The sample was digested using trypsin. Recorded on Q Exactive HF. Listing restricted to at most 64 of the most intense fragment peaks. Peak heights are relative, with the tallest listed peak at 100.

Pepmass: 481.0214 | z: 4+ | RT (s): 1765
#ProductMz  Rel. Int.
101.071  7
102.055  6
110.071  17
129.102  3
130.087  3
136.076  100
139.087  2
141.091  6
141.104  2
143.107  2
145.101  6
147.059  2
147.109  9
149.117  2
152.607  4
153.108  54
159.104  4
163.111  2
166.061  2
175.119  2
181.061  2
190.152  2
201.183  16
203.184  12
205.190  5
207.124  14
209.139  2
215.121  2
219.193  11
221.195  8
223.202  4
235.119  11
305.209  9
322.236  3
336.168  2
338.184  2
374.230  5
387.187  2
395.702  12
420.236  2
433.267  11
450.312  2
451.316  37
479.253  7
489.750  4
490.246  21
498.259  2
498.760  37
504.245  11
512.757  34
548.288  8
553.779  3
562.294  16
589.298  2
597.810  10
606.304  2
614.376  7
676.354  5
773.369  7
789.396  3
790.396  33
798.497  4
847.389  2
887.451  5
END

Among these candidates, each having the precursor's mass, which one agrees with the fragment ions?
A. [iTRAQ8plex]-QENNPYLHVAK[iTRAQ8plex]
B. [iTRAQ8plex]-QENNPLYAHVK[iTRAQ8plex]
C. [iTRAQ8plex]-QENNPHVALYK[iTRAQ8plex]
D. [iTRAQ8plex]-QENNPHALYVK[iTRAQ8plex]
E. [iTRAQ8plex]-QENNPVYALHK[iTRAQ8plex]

C, sequence [iTRAQ8plex]-QENNPHVALYK[iTRAQ8plex]. Matched b and y ions by option: 5 for A, 5 for B, 10 for C, 7 for D and 5 for E.

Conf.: confident
Fragment ions: 451.316 -> y1, 614.376 -> y2, 798.497 -> y4, 433.267 -> b1, 676.354 -> b3, 790.396 -> b4, 887.451 -> b5, 512.757 -> b6++, 562.294 -> b7++, 597.810 -> b8++, 773.369 -> b4-NH3, 504.245 -> b6-NH3++, 553.779 -> b7-NH3++, 589.298 -> b8-NH3++, 207.124 -> internal PH-CO, 235.119 -> internal PH, 101.071 -> Q immonium, 102.055 -> E immonium, 110.071 -> H immonium, 136.076 -> Y immonium, 305.209 -> tag ion